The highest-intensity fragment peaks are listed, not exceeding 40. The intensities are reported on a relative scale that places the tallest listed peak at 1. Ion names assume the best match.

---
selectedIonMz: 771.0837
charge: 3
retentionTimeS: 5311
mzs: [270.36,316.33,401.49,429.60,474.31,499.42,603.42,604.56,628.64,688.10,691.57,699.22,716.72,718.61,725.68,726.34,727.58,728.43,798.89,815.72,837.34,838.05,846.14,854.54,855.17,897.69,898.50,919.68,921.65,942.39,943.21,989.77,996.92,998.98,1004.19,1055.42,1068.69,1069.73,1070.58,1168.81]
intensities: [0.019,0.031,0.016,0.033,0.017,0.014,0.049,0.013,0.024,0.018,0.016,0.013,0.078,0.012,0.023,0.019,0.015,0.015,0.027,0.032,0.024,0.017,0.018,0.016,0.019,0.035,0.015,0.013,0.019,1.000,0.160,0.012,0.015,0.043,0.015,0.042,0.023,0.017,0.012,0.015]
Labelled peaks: [(942.39, "y17++"), (716.72, "y6"), (603.42, "y5"), (998.98, "y18++"), (1055.42, "y19++"), (429.60, "b4"), (815.72, "y7"), (316.33, "b3"), (837.34, "y15++"), (628.64, "y17+++"), (604.56, "y5 13C")]
Top candidate: SDLIPLLEN[Deamidated]AKDDAVLESVIR
Estimated confidence: highly likely, 85%
Modified residues: deamidation on N9
Calculated monoisotopic mass: 2310.2319 Da
Explained intensity: 68%
Cleavages seen: 7 of 20
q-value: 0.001
Protein match: Protein timeless (tim, P49021)
Organism: Drosophila melanogaster
Neutral mass: 2310.229 Da
Residues the ladder does not order: S1-D2, P5-L6, L7-A14, E17-R21

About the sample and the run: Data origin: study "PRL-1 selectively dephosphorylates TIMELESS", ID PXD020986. Species: Drosophila melanogaster. Experimental condition: strain: S2; material: cells, immunoprecipitated gel band. Enzyme: trypsin. Spectra were recorded on LTQ Orbitrap Elite using CID fragmentation. Fragments were measured at unit resolution, so match them within 0.5 m/z.